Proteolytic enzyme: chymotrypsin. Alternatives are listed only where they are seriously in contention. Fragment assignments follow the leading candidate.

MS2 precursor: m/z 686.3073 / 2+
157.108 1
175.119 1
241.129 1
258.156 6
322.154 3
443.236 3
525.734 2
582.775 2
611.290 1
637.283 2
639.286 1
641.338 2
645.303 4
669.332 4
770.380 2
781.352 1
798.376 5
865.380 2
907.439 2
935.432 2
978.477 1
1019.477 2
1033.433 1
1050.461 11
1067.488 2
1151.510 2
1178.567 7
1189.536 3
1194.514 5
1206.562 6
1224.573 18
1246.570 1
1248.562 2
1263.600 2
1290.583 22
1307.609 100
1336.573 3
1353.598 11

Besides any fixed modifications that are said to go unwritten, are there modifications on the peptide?
Yes, oxidation on M11.

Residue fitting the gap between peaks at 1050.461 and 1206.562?
The gap comes to 156.101. The residue that fits is arginine (R), residue mass 156.101.

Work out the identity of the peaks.
b2-17: 241.129
b2: 258.156
y2: 322.154
b4: 443.236
b9^2+: 525.734
y5-64: 639.286
a6: 641.338
b6: 669.332
a7: 770.380
b7-17: 781.352
b7: 798.376
y7-64: 865.380
a8: 907.439
b8: 935.432
b9-17: 1033.433
b9: 1050.461
y10-64: 1151.510
a10: 1178.567
b10-17: 1189.536
b10: 1206.562

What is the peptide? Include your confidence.
RTANPEEHDRM[+15.9949]
Posterior probability: 99%

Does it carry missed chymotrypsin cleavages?
It has none.

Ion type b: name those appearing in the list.
b2, b4, b6, b7, b8, b9 and b10.

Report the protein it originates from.
Mitochondrial Ribosomal Protein, Small (mrps-22, Q9U3Q0), residues 156 to 166.